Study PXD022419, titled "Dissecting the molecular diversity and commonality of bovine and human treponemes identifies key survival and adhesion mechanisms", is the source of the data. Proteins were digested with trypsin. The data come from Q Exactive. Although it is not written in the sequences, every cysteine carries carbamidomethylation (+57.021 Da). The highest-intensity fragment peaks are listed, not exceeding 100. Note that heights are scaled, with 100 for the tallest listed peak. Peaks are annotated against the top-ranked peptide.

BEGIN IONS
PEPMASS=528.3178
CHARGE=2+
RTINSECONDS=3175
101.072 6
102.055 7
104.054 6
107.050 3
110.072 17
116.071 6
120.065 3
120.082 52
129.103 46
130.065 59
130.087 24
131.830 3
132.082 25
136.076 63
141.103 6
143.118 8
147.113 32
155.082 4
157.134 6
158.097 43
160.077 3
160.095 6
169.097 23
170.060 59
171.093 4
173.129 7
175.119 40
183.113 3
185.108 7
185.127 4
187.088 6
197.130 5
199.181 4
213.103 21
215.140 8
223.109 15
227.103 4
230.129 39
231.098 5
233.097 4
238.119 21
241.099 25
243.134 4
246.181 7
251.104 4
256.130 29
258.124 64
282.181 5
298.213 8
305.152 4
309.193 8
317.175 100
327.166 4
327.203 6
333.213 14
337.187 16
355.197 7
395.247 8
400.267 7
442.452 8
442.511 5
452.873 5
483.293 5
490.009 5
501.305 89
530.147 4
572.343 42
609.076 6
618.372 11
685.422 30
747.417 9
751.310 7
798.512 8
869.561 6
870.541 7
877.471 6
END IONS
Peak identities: 147.11 = y1, 246.18 = y2, 333.21 = y3, 501.31 = y5, 572.34 = y6, 685.42 = y7, 798.51 = y8, 258.12 = b2, 129.10 = y1-H2O, 130.09 = y1-NH3, 483.29 = y5-H2O, 230.13 = a2, 238.12 = internal PAS-H2O, 256.13 = internal PAS, 282.18 = internal LAP, 298.21 = internal AIL, 327.17 = internal APAS, 355.20 = internal PASV
Best candidate: WAILAPASVK (near certain)
PTMs: none | Calculated mass: 1054.6175 Da | Error: +3.3 ppm | Cleavages seen: 7 of 9 | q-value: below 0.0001 | Protein: shikimate dehydrogenase (NADP(+)) (FUT82_02890, A0A0B7H2V4) | Precursor neutral mass: 1054.621 Da